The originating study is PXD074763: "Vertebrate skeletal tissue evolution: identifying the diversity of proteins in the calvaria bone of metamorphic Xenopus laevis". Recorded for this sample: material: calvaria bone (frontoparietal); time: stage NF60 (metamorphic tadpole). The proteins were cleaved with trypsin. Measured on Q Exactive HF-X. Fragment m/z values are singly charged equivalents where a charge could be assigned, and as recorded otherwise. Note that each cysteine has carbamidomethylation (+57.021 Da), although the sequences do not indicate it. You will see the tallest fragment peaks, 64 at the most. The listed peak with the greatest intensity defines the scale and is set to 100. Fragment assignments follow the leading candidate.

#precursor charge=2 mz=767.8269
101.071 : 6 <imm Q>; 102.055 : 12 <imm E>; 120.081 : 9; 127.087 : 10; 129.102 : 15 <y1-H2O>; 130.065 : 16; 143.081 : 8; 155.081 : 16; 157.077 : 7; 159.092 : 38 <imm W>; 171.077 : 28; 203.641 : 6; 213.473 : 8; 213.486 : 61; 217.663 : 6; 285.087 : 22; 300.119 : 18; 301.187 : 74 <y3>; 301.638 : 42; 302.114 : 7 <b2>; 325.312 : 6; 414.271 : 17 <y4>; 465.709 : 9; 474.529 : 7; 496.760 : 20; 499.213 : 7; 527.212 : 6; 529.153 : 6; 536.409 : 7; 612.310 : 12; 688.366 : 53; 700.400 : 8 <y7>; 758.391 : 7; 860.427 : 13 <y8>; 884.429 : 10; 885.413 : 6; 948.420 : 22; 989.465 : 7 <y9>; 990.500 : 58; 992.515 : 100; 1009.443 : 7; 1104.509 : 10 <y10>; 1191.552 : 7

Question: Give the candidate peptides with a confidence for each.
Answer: WDEDECTGQLPGK
Reliability: 99%

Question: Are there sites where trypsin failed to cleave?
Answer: Zero.

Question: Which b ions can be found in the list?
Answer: b2.

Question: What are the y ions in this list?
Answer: y3, y4, y7, y8, y9 and y10.

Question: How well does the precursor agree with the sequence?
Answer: A theoretical m/z of 767.8276 puts the error at -0.9 ppm.